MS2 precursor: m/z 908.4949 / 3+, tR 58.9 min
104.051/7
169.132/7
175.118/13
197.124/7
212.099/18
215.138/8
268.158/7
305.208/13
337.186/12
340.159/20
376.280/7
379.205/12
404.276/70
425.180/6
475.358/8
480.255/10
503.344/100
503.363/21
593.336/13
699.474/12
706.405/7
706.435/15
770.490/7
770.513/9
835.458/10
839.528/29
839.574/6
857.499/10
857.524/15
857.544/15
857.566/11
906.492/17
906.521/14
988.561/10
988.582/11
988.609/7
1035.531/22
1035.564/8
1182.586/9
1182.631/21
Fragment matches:
175.118: y1
379.205: y3
480.255: y4
593.336: y5
706.435: y6
835.458: y7
906.492: y8
1035.531: y9
1182.631: y10
404.276: b1
503.344: b2
699.474: b4
770.513: b5
857.544: b6
988.582: b7
839.528: b6-H2O
376.280: a1
475.358: a2
215.138: int LT
340.159: int PNQ
104.051: Imm-M
305.208: cleaved tag
Best hit: (itraq8)-VVPVASMLTPNQFEAELLTGFR
Confidence: 0.99
Runners-up: none
Modifications: an iTRAQ 8-plex tag on the N-terminus
Error: -1.5 ppm
Backbone bonds with an ion: 15 of 21
Order not fixed by the main ion series: P3-V4, L8-Q12, G20-F21

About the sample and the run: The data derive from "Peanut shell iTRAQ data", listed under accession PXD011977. The sample originates from Arachis hypogaea. Conditions of this sample: run type: fraction series; material: shell; extract: high-pH reversed-phase peptide fraction; itraq channels: mixed treatment conditions. Proteins were digested with trypsin. Run on TripleTOF 5600.